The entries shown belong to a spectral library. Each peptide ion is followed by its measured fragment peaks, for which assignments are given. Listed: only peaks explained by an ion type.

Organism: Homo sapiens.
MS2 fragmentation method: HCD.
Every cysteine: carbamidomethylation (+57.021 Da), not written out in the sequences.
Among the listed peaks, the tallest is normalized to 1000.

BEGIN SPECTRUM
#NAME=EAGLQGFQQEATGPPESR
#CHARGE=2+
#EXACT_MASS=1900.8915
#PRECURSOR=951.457
175.120 : 65 <y1>
258.109 : 75 <b3>
262.152 : 214 <y2>
353.182 : 52 <b4-H2O>
481.242 : 178 <b5-H2O>
488.248 : 94 <y4>
499.253 : 211 <b5>
538.264 : 150 <b6-H2O>
585.301 : 892 <y5>
642.322 : 1000 <y6>
703.343 : 84 <b7>
743.366 : 648 <y7>
766.362 : 190 <y14++>
814.406 : 386 <y8>
831.406 : 65 <b8>
851.419 : 70 <y16++>
942.447 : 205 <prec-H2O++>
943.445 : 394 <y9>
959.454 : 70 <b9>
1070.492 : 67 <b10-H2O>
1071.518 : 294 <y10>
1141.528 : 88 <b11-H2O>
1159.542 : 177 <b11>
1199.565 : 346 <y11>
1242.569 : 148 <b12-H2O>
1260.591 : 217 <b12>
1346.636 : 160 <y12>
1403.658 : 494 <y13>
1531.726 : 171 <y14>
END SPECTRUM
Est. probability: 99%